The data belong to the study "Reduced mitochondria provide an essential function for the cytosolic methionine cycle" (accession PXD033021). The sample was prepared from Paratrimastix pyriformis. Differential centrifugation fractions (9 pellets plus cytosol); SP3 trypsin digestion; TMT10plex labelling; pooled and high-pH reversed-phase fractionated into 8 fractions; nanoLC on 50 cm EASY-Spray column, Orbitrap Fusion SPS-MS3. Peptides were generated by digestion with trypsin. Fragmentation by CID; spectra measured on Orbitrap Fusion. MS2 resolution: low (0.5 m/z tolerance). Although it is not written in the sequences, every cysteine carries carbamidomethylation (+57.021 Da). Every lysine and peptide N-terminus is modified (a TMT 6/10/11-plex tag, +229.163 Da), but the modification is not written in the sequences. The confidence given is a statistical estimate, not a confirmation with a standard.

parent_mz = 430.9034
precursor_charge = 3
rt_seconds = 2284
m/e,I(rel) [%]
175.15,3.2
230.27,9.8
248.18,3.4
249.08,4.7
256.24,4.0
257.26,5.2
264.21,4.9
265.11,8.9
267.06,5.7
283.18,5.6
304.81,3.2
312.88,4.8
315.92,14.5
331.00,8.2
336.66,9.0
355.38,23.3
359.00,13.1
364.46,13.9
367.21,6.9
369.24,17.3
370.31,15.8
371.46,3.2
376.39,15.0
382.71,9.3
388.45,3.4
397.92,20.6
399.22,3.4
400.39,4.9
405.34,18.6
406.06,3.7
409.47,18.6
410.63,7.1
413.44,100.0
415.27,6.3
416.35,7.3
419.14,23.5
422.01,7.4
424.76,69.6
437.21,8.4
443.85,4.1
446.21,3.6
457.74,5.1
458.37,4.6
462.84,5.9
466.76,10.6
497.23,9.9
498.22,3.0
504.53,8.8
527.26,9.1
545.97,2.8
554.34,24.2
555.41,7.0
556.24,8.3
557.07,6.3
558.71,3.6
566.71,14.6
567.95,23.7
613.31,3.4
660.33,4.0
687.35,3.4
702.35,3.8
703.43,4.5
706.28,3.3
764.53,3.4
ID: HCPLGPQPR
Probability correct: 0.95
Mods: only the fixed ones
Calculated monoisotopic mass: 1289.6866 Da
Explained intensity: 28%
Cleavages seen: 5 of 8
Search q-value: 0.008
Organism: Paratrimastix pyriformis
Observed mass: 1289.688 Da
Order not shown by the fragments: P3-L4, P6-P8
Peak labels: y1 +R (175.15) | y4 +PQP (497.23) | y5 +G (554.34) | y7 +PL (764.53) | y7^2 (382.71) | y8^2 +C (462.84) | b1 +H (367.21) | b2 +C (527.26) | b4^2 +PL (369.24) | b5^2 +G (397.92) | b6-18^2 (437.21) | prec-18^3 (424.76) | y4 iso1 (498.22) | y5 iso1 (555.41)